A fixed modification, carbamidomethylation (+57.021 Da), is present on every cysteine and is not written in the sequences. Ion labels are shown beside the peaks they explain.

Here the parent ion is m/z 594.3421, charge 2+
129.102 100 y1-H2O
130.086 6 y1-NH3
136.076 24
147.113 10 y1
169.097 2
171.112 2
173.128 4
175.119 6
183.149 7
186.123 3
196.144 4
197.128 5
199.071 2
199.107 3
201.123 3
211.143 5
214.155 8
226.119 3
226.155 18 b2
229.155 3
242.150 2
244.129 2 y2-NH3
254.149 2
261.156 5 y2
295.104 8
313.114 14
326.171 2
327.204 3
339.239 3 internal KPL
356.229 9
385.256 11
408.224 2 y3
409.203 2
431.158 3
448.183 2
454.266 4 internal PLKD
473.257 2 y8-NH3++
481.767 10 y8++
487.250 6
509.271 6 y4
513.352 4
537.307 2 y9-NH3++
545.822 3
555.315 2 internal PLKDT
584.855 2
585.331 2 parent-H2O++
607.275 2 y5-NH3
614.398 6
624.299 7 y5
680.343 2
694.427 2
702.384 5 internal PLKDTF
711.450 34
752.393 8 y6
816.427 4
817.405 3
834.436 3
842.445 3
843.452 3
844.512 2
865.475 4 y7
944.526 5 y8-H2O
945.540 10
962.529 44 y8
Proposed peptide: PKPLKDTFNK (near certain)
Error: -1.1 ppm
Intensity explained: 52%
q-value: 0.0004
Protein match: Histone-like DNA-binding protein (Rmet_4742, Q1LE22)
Measured neutral mass: 1186.670 Da
Order not shown by the fragments: P1-K2

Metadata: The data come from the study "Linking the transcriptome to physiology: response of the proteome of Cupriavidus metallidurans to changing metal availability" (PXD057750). Species of origin: Cupriavidus metallidurans CH34. Sample conditions: medium: Tris-buffered mineral salt medium with sodium gluconate. Protease: trypsin. Spectra from Orbitrap Exploris 480, fragmentation method HCD.